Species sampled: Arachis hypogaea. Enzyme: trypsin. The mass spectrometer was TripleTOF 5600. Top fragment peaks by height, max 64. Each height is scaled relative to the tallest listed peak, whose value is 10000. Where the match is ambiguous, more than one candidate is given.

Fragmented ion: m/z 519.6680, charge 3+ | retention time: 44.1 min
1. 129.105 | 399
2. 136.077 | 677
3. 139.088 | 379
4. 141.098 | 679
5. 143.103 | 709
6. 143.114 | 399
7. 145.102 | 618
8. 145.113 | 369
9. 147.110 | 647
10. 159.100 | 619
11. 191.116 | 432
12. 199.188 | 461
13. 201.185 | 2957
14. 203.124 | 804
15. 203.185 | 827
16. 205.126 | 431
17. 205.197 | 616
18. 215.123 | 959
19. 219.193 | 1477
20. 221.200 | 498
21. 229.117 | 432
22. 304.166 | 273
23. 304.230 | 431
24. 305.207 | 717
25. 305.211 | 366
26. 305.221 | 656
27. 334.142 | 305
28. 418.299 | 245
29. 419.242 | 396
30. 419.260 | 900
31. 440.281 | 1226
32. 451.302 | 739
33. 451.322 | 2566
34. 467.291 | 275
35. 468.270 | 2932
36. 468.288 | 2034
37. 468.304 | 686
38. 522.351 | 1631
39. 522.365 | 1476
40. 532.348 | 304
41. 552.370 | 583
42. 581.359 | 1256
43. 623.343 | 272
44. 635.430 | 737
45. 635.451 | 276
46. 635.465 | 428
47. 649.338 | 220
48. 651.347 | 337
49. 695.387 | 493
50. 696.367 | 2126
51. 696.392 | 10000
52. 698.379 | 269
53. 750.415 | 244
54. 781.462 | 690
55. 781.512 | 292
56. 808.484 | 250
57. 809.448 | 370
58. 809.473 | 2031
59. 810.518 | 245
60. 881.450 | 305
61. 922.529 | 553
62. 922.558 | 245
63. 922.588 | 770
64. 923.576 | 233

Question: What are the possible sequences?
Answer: [+304.2054]-YLDIILAK[+304.2054]
Confidence in the match: near certain

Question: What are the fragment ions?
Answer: 451.322 = y1, 522.351 = y2, 635.430 = y3, 468.270 = b1, 581.359 = b2, 696.392 = b3, 809.473 = b4, 922.558 = b5, 440.281 = a1, 229.117 = int. LD, 136.077 = imm Y, 305.211 = cleaved tag